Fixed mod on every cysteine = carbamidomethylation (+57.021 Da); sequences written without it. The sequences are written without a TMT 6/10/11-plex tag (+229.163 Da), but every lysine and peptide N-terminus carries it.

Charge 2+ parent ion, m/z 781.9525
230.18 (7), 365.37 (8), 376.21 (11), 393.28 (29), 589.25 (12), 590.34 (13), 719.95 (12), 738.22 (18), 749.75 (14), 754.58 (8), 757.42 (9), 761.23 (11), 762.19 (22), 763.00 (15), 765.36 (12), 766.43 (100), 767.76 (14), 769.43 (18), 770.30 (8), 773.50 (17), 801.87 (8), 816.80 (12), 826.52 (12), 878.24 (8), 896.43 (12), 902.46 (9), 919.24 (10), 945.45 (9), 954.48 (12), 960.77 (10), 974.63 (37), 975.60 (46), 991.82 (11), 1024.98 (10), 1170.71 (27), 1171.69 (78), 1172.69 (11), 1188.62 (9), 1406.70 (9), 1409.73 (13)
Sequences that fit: {"YPVPSEWVK": "good"}
Modifications: only the fixed ones | Molecular formula: C70[13C]8H117N13[15N]2O18 | Precursor mass error: -0.4 ppm | Matched intensity: 17% | Cleavages seen: 4 of 8 | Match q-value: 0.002 | Source protein: Stonin-2 (STON2, Q8WXE9) | Residues: 732-740 | Species: Homo sapiens | Residues the ladder does not order: P2-V3, P4-E6, W7-V8
Peak annotations: 365.37 is a1+, 376.21 is y1+, 393.28 is b1+, 902.46 is b6+, 974.63 is y6+, 1170.71 is y8+

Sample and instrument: Sample species: Homo sapiens. Recorded for this sample: fraction: 18. The peptides come from proteins digested with trypsin. The instrument in this experiment was Orbitrap Fusion Lumos; ions were fragmented by CID. Fragment masses are of low resolution, good to about 0.5 m/z.